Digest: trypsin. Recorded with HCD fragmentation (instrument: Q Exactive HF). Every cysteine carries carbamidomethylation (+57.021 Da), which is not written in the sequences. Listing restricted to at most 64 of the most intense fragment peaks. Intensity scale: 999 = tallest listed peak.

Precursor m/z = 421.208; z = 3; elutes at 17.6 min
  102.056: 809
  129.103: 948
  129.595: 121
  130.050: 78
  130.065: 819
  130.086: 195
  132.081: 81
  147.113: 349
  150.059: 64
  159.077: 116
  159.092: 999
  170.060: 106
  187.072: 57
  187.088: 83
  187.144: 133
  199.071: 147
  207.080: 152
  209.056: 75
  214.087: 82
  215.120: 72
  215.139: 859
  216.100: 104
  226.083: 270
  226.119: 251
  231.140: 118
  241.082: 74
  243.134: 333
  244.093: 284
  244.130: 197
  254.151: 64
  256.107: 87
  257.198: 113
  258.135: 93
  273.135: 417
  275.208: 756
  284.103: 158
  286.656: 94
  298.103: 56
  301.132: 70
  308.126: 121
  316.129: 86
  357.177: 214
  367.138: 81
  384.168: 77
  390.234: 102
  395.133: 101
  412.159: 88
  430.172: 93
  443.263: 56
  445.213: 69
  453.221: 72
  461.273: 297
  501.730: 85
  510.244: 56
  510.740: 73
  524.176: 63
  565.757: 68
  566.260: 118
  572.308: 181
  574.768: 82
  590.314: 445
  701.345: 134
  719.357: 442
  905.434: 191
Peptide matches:
#1 IENWEEADKK 0.99
PTMs: none; Elemental formula: C55H84N14O20; Matched intensity: 75%; Cleavages seen: 9 of 9
Labelled peaks: 147.11 -> y(1), 275.21 -> y(2), 390.23 -> y(3), 461.27 -> y(4), 231.14 -> y(4)++, 590.31 -> y(5), 719.36 -> y(6), 905.43 -> y(7), 453.22 -> y(7)++, 510.24 -> y(8)++, 574.77 -> y(9)++, 243.13 -> b(2), 357.18 -> b(3), 129.10 -> y(1)-H2O, 130.09 -> y(1)-NH3, 257.20 -> y(2)-H2O, 129.60 -> y(2)-NH3++, 443.26 -> y(4)-H2O, 572.31 -> y(5)-H2O, 286.66 -> y(5)-H2O++, 701.35 -> y(6)-H2O, 501.73 -> y(8)-NH3++, 565.76 -> y(9)-H2O++, 566.26 -> y(9)-NH3++, 215.14 -> a(2), 159.08 -> internal AD-CO, 187.07 -> internal AD, 216.10 -> internal EN-CO, 226.08 -> internal EN-H2O, 244.09 -> internal EN, 244.13 -> internal DK, 273.14 -> internal NW-CO, 301.13 -> internal NW, 316.13 -> internal WE, 412.16 -> internal ENW-H2O, 430.17 -> internal ENW, 102.06 -> imm. E, 159.09 -> imm. W